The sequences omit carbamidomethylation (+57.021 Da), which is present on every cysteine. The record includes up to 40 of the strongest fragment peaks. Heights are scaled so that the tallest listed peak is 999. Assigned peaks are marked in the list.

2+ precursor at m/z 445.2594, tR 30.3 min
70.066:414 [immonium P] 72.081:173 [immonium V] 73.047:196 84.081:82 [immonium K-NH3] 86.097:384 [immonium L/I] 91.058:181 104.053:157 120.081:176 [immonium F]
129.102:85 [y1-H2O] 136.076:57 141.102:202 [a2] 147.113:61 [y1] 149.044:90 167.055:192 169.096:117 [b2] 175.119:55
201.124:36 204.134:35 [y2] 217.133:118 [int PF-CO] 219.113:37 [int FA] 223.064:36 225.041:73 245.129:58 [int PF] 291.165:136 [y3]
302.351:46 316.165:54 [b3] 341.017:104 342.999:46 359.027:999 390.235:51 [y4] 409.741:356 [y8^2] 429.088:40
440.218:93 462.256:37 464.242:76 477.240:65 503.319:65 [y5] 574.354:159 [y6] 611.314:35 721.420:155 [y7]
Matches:
1) APFALVSGK | confident, 99%
Modifications: none
Chemical formula: C42H68N10O11
Monoisotopic mass: 888.5069 Da
Explained intensity: 53%
Backbone bonds with an ion: 8 of 8
Precursor neutral mass: 888.504 Da
Order not fixed by the main ion series: none

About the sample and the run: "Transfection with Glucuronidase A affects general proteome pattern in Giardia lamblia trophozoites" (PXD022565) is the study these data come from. The sample comes from Giardia duodenalis assemblage B. Sample conditions: strain: WBC6; material: trophozoites; genotype: wild type (untransfected); medium: modified TYI-S-33. Digestion was done with trypsin. MS instrument: Q Exactive HF | fragmentation: HCD.